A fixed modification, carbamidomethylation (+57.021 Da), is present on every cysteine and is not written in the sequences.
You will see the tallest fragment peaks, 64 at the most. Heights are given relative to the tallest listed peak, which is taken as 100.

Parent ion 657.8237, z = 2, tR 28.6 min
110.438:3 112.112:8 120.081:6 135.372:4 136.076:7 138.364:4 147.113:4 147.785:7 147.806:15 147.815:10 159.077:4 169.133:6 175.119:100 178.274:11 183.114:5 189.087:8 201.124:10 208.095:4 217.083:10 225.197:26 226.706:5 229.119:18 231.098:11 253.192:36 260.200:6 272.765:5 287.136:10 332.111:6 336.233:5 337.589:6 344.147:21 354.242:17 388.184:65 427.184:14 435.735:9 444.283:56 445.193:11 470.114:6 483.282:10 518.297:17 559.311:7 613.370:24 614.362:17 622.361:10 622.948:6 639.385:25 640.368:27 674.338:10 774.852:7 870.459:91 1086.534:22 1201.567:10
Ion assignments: y1 (147.113); a2 (201.124); b2 (229.119); y2 (260.200); internal DDT (332.111); b3 (344.147); b4-H2O (427.184); y8^2+ (435.735); y4 (444.283); b4 (445.193); y5 (559.311); y6 (674.338); y8 (870.459); y10 (1086.534); y11 (1201.567)
Proposed peptide: IDDTPVDDPSLK (99%)
Modifications: none
Molecular formula: C56H91N13O23
Precursor mass error: -1.7 ppm
Share of listed intensity explained: 35%
Backbone bonds with an ion: 9 of 11
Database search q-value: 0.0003
From protein: F-box/LRR-repeat protein 3 (FBXL3, Q9UKT7)
Protein's organism: Homo sapiens
Order not shown by the fragments: P5-V6, P9-S10

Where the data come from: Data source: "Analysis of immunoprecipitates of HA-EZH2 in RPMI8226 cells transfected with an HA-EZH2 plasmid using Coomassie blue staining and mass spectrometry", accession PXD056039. Material from Homo sapiens was analysed. Peptides were generated by digestion with trypsin. Instrument: LTQ Orbitrap, HCD.